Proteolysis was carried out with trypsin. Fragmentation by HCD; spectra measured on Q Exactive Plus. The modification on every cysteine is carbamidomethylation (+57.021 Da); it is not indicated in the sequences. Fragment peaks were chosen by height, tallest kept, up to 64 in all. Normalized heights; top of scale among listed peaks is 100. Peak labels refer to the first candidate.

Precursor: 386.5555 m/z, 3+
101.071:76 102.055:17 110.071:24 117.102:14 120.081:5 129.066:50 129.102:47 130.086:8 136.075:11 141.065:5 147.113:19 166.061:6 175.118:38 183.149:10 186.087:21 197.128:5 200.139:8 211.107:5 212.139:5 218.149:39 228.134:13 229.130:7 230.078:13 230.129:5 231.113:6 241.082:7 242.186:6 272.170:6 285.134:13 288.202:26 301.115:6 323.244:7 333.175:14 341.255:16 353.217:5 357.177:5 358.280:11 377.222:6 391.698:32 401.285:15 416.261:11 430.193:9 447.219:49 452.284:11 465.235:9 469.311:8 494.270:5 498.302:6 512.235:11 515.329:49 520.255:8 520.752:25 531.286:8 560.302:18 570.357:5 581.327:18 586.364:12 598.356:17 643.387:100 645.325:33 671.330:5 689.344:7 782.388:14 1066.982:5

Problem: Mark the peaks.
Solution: y(1) +K 147.113 | y(2) +A 218.149 | y(3) +D 333.175 | y(4) +N 447.219 | y(5) +L 560.302 | y(6) +E 689.344 | b(2) +KL 242.186 | b(3) +V 341.255 | b(4) +Q 469.311 | b(5) +E 598.356 | y(1)-18 129.102 | y(1)-17 130.086 | y(2)-18 200.139 | y(4)-17 430.193 | y(6)-18 671.330 | b(3)-18 323.244 | b(4)-17 452.284 | b(5)-17 581.327 | a(5) 570.357 | NDA internal 301.115 | VQE internal 357.177 | immonium Q 101.071 | immonium E 102.055

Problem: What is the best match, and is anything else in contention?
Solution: KLVQELNDAK (confident)
Likely co-fragmented peptide: GAGANILR, 2+, precursor 386.23. Ions: b(2) 129.066 | y(1) 175.118 | b(3) 186.087 | y(2) 288.202 | y(3) 401.285 | y(4) 515.329 | y(5) 586.364 | y(6) 643.387